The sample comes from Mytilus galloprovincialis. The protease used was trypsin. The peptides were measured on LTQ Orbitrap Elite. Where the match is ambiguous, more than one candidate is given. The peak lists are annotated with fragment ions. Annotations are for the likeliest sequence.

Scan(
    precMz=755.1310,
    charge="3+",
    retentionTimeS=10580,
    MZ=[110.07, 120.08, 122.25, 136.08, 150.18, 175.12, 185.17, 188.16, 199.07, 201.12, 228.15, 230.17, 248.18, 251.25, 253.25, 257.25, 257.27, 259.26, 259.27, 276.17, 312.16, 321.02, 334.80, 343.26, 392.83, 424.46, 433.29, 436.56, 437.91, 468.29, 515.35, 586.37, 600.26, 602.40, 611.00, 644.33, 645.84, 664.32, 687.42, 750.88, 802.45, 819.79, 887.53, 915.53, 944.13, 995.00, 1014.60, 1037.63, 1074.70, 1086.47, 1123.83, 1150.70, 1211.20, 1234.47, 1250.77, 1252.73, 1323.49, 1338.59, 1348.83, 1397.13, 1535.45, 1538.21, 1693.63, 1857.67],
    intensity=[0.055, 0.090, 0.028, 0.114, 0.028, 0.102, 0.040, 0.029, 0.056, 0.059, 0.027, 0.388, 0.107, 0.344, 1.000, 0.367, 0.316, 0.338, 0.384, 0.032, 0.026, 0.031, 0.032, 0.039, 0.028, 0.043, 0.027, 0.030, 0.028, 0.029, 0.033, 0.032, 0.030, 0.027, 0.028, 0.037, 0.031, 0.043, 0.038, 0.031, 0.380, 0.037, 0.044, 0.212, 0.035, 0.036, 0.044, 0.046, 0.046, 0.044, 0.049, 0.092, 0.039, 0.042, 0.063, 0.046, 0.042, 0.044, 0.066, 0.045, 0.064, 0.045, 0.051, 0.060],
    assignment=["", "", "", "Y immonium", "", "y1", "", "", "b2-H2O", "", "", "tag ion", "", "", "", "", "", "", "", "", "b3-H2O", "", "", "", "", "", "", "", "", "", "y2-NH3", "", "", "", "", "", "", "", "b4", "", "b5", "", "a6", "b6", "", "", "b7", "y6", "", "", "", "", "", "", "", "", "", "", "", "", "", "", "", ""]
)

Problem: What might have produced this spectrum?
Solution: (ac)-SSLK(tmt)DIVVLYQTLK(tmt)R
Certainty: very high, 99%

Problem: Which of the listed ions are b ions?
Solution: b4, b5, b6 and b7.

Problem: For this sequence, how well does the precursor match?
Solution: Using the theoretical m/z of 755.1312, one obtains an error of -0.2 ppm.

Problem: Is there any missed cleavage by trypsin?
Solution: 2 altogether: after K4 and K14.

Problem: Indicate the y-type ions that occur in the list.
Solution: y1 and y6.